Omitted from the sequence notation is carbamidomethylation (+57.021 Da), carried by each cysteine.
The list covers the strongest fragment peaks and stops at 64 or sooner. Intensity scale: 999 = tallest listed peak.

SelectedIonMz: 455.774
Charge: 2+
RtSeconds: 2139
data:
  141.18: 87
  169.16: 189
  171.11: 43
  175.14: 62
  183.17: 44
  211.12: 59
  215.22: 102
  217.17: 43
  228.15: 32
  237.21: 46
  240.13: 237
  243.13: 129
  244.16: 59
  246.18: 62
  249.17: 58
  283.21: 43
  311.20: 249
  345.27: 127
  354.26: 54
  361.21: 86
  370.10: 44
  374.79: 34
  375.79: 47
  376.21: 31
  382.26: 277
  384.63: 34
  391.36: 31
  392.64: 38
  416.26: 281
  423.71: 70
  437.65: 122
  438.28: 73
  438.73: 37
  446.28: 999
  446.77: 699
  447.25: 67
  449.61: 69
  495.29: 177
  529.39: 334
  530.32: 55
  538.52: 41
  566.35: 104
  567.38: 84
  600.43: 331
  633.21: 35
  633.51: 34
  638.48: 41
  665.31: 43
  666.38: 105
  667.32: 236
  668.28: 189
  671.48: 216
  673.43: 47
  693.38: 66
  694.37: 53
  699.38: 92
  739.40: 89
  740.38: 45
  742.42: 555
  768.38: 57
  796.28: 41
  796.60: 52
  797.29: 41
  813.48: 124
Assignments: y1 +R 175.14, y2 +A 246.18, y3 +V 345.27, y4 +A 416.26, y5 +I 529.39, y6 +A 600.43, y7 +A 671.48, y8 +A 742.42, y9 +A 813.48, b2 +PA 169.16, b3 +A 240.13, b4 +A 311.20, b5 +A 382.26, b6 +I 495.29, b7 +A 566.35, y2-18 228.15, a2 141.18, a4 283.21, a5 354.26, precursor-18^2 446.28, y5 isotope 530.32
Ranked matches:
  PAAAAIAVAR (near certain, 99%)
Elemental formula: C40H71N13O11
Theoretical neutral mass: 909.5396 Da
Explained intensity: 57%
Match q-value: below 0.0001
Measured neutral mass: 909.533 Da
Residues whose order the peaks leave open: none

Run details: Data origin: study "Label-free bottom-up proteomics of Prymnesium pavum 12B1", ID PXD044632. Material from Prymnesium parvum was analysed. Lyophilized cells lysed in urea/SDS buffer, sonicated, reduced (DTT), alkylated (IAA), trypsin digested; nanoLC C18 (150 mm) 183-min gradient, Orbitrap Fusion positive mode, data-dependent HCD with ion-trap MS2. Sample conditions: strain: 12B1; material: lyophilized cell pellet; extract: tryptic peptides (urea/SDS lysate). The proteins had been digested by trypsin. Which instrument and fragmentation? Orbitrap Fusion and CID. Fragment tolerance: 0.5 m/z.